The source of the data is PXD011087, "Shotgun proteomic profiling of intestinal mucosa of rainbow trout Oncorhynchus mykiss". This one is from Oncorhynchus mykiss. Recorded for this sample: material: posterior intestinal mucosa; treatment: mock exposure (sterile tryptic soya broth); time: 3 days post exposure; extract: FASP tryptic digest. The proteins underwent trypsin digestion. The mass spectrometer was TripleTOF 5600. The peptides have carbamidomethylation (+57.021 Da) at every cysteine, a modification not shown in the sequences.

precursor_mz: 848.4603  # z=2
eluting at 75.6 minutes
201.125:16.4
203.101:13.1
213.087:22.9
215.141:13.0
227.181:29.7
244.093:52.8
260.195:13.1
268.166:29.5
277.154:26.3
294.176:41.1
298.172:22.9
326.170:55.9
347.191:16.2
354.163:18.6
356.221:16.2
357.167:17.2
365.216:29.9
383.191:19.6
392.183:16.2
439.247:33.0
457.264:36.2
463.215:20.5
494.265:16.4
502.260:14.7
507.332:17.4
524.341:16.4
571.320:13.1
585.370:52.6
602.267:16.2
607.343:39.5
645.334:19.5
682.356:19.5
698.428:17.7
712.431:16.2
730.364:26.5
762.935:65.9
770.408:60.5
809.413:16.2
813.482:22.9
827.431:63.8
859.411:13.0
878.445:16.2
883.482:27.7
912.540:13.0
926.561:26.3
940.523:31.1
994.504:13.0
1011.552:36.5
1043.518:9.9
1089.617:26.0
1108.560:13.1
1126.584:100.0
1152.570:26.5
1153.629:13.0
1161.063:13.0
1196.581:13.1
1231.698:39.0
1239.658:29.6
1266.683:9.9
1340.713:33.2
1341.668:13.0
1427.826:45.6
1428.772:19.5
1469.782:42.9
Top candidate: LLETIDQLYLEFAK - 0.99
Molecular formula: C80H126N16O24; Calculated mass: 1694.9131 Da; Precursor error: -4.1 ppm; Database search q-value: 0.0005; Order taken from the database: L1-E3, F12-K14
Labelled peaks:
201.125:16.4 (y_2-NH3)
203.101:13.1 (none)
213.087:22.9 (none)
215.141:13.0 (none)
227.181:29.7 (none)
244.093:52.8 (none)
260.195:13.1 (none)
268.166:29.5 (none)
277.154:26.3 (none)
294.176:41.1 (none)
298.172:22.9 (none)
326.170:55.9 (none)
347.191:16.2 (none)
354.163:18.6 (none)
356.221:16.2 (b_3)
357.167:17.2 (none)
365.216:29.9 (y_3)
383.191:19.6 (none)
392.183:16.2 (none)
439.247:33.0 (b_4-H2O)
457.264:36.2 (b_4)
463.215:20.5 (none)
494.265:16.4 (y_4)
502.260:14.7 (none)
507.332:17.4 (none)
524.341:16.4 (none)
571.320:13.1 (none)
585.370:52.6 (none)
602.267:16.2 (none)
607.343:39.5 (y_5)
645.334:19.5 (none)
682.356:19.5 (none)
698.428:17.7 (none)
712.431:16.2 (none)
730.364:26.5 (none)
762.935:65.9 (none)
770.408:60.5 (y_6)
809.413:16.2 (none)
813.482:22.9 (none)
827.431:63.8 (none)
859.411:13.0 (none)
878.445:16.2 (none)
883.482:27.7 (y_7)
912.540:13.0 (none)
926.561:26.3 (none)
940.523:31.1 (none)
994.504:13.0 (none)
1011.552:36.5 (y_8)
1043.518:9.9 (none)
1089.617:26.0 (none)
1108.560:13.1 (y_9-H2O)
1126.584:100.0 (y_9)
1152.570:26.5 (none)
1153.629:13.0 (none)
1161.063:13.0 (none)
1196.581:13.1 (none)
1231.698:39.0 (none)
1239.658:29.6 (y_10)
1266.683:9.9 (none)
1340.713:33.2 (y_11)
1341.668:13.0 (none)
1427.826:45.6 (none)
1428.772:19.5 (none)
1469.782:42.9 (none)